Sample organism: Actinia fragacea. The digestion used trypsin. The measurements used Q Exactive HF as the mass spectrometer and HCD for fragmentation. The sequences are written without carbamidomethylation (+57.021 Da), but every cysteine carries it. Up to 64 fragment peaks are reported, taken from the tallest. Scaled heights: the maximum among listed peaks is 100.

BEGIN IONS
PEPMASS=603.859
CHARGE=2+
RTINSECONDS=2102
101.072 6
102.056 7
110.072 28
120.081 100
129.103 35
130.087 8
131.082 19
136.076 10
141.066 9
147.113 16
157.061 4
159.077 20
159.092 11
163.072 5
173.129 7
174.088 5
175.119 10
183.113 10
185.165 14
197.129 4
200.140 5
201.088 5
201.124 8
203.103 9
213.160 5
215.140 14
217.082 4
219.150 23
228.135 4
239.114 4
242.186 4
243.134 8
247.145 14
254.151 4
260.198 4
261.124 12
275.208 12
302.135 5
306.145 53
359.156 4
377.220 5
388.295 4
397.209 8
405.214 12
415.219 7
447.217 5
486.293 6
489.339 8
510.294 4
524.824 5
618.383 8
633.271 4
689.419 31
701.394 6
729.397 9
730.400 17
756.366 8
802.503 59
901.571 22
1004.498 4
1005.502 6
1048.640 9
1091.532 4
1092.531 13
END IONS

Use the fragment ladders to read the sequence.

Since the precursor at m/z 603.859 has charge 2+, its neutral mass is 1205.703 Da.

The y ladder begins at 19.018 (water plus a proton) and is read from the C-terminus:
y1 147.113: +128.095 = K
y2 275.208: +128.095 = K
y3 388.295: +113.087 = L/I
y4 489.339: +101.044 = T
y5 618.383: +129.044 = E
y6 689.419: +71.036 = A
y7 802.503: +113.084 = L/I
y8 901.571: +99.068 = V
y9 1048.640: +147.069 = F
The last y ion falls 158.07 short of MH+, which corresponds to a gap that may be A + S, or G + T (this step gives no order)

The b series is read from the N-terminus and starts from a proton (1.007):
b2 159.077: +158.070 = a gap that may be A + S, or G + T (this step gives no order)
b3 306.145: +147.068 = F
b4 405.214: +99.069 = V

What the steps support is {158.070}FVLAETLKK; they leave the rest open. L is written for L/I.

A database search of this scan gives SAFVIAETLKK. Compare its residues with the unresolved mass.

158.070 = SA (calculated 158.069)
The whole peptide comes to 1205.702 Da, against 1205.703 measured.

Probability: 0.99
What each peak is:
- immonium E, 102.056
- immonium F, 120.081
- y1-H2O, 129.103
- y1-NH3, 130.087
- a2, 131.082
- b2-H2O, 141.066
- y1, 147.113
- b2, 159.077
- internal VI-CO, 185.165
- internal TL-H2O, 197.129
- internal AE, 201.088
- internal VI, 213.160
- internal TL, 215.140
- internal FV-CO, 219.150
- internal LK, 242.186
- internal FV, 247.145
- y2, 275.208
- internal AET, 302.135
- b3, 306.145
- a4, 377.220
- y3, 388.295
- b4, 405.214
- internal IAET, 415.219
- y4, 489.339
- y9^2, 524.824
- y5, 618.383
- y6, 689.419
- y7, 802.503
- y8, 901.571
- y9, 1048.640